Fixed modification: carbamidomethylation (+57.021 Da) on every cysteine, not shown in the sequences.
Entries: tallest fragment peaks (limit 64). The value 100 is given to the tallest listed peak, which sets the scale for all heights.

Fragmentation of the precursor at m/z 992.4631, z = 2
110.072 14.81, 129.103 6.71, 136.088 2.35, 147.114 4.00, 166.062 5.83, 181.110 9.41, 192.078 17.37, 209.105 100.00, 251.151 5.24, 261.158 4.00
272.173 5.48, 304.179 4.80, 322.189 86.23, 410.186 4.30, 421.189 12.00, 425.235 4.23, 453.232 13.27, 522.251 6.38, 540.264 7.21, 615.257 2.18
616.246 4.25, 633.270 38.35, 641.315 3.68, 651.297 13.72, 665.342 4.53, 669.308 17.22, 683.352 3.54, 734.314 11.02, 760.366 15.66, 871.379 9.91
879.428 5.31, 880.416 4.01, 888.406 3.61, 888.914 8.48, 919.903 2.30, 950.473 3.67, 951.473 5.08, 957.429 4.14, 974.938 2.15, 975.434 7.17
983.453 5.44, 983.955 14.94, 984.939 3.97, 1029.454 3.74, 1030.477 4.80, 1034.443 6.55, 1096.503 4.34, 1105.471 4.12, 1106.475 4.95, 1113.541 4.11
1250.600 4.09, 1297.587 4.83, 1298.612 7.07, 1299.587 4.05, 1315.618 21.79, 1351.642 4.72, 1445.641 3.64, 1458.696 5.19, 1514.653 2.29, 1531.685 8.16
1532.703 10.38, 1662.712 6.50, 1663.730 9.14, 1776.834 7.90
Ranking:
  AHLMSQ[Deamidated]PLAYHTPDCNK | very strong, 99%
PTMs: deamidation on Q6
Calculated mass: 1982.8979 Da
Matched intensity: 78%
Protein match: Betaine--homocysteine S-methyltransferase 1 (BHMT, Q93088)
Peak identities:
110.072 14.81 <H immonium>, 129.103 6.71 <y1-H2O>, 136.088 2.35 <unknown>, 147.114 4.00 <y1>, 166.062 5.83 <unknown>, 181.110 9.41 <a2>, 192.078 17.37 <unknown>, 209.105 100.00 <b2>, 251.151 5.24 <int(HL)>, 261.158 4.00 <y2>
272.173 5.48 <unknown>, 304.179 4.80 <b3-H2O>, 322.189 86.23 <b3>, 410.186 4.30 <unknown>, 421.189 12.00 <y3>, 425.235 4.23 <a4>, 453.232 13.27 <b4>, 522.251 6.38 <b5-H2O>, 540.264 7.21 <b5>, 615.257 2.18 <y5-H2O>
616.246 4.25 <y5-NH3>, 633.270 38.35 <y5>, 641.315 3.68 <a6>, 651.297 13.72 <b6-H2O>, 665.342 4.53 <unknown>, 669.308 17.22 <b6>, 683.352 3.54 <int(PLAYHT)>, 734.314 11.02 <y6>, 760.366 15.66 <unknown>, 871.379 9.91 <y7>
879.428 5.31 <b8>, 880.416 4.01 <unknown>, 888.406 3.61 <y15^2>, 888.914 8.48 <unknown>, 919.903 2.30 <unknown>, 950.473 3.67 <b9>, 951.473 5.08 <unknown>, 957.429 4.14 <unknown>, 974.938 2.15 <unknown>, 975.434 7.17 <unknown>
983.453 5.44 <parent-H2O^2>, 983.955 14.94 <parent-NH3^2>, 984.939 3.97 <unknown>, 1029.454 3.74 <unknown>, 1030.477 4.80 <unknown>, 1034.443 6.55 <y8>, 1096.503 4.34 <b10-NH3>, 1105.471 4.12 <y9>, 1106.475 4.95 <y9 iso1>, 1113.541 4.11 <b10>
1250.600 4.09 <b11>, 1297.587 4.83 <y11-H2O>, 1298.612 7.07 <y11-NH3>, 1299.587 4.05 <unknown>, 1315.618 21.79 <y11>, 1351.642 4.72 <b12>, 1445.641 3.64 <unknown>, 1458.696 5.19 <unknown>, 1514.653 2.29 <y13-NH3>, 1531.685 8.16 <y13>
1532.703 10.38 <unknown>, 1662.712 6.50 <y14>, 1663.730 9.14 <unknown>, 1776.834 7.90 <unknown>

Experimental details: The sample material stems from Homo sapiens. The sample: method: Q Exactive, LC-MS/MS. Protease used: trypsin. Peptides were fragmented with HCD.